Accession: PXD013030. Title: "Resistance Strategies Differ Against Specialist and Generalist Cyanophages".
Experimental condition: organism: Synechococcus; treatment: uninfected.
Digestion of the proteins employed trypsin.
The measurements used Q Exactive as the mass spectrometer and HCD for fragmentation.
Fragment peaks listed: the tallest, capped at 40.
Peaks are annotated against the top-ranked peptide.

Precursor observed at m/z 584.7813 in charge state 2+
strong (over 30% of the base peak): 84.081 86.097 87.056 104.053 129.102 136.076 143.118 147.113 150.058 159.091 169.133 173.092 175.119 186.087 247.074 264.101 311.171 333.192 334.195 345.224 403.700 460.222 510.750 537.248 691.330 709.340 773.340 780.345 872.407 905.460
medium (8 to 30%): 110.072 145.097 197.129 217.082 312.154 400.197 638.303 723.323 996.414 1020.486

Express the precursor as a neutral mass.
In daltons, 1167.548, from (m/z − 1.00728) × 2.

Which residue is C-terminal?
Residue: methionine (M).

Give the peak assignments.
ion	m/z
y1 +M	150.058
y2 +N	264.101
y4 +PV	460.222
b3 +VYH	400.197
b5 +HT	638.303
b6 +A	709.340
b7²⁺ +P	403.700
b8 +V	905.460
y2-NH3	247.074
b6-H2O	691.330
int(PVN)	311.171
imm. N	87.056
imm. M	104.053
imm. H	110.072
imm. Y	136.076

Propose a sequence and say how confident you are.
VYHHTAPVNM (high, 99%)

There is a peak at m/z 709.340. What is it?
Ion b6 is the peak at m/z 709.340: the first 6 residues (VYHHTA), charge 1+.

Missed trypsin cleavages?
The peptide contains none.